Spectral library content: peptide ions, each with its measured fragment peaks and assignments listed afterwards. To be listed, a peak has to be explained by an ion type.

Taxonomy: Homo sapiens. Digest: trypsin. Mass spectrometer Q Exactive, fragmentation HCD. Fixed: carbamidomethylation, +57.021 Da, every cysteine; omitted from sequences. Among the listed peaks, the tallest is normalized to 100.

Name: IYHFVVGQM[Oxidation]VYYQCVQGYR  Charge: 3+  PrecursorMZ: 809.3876
175.119 75 y(1)
228.134 21 internal VQ
232.112 23 internal CV-CO
260.106 22 internal CV
292.129 23 internal YQ
299.138 27 internal YY-CO
327.133 16 internal YY
395.202 46 y(3)
414.215 57 b(3)
523.264 43 y(4)
546.273 17 b(9)++
547.270 17 internal YHFV
561.285 47 b(4)
622.334 31 y(5)
660.353 56 b(5)
759.424 49 b(6)
782.364 87 y(6)
816.440 18 b(7)
893.398 35 y(7)-NH3
910.422 100 y(7)
944.500 65 b(8)
1075.490 23 y(17)++
1091.534 37 b(9)
1190.595 19 b(10)
1236.547 99 y(9)
1335.609 21 y(10)
Match confidence: secure

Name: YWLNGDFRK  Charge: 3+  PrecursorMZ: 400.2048
84.081 8 K-NH3 immonium
86.097 47 L/I immonium
87.056 4 N immonium
88.040 3 D immonium
120.081 10 F immonium
129.102 4 y(1)-H2O
130.086 2 y(1)-NH3
136.076 100 Y immonium
147.112 2 y(1)
159.091 30 W immonium
225.644 5 y(3)++
228.134 1 internal LN
272.175 14 internal WL-CO
286.186 2 y(2)-NH3
300.171 2 internal WL
303.213 3 y(2)
304.176 2 internal FR
311.667 2 y(5)++
322.154 9 a(2)
350.149 3 b(2)
360.177 3 y(6)-NH3++
368.689 3 y(6)++
425.232 1 y(7)++
433.257 2 y(3)-NH3
450.282 29 y(3)
565.311 3 y(4)
622.333 10 y(5)
719.352 7 y(6)-NH3
736.373 15 y(6)
849.460 4 y(7)
Match confidence: secure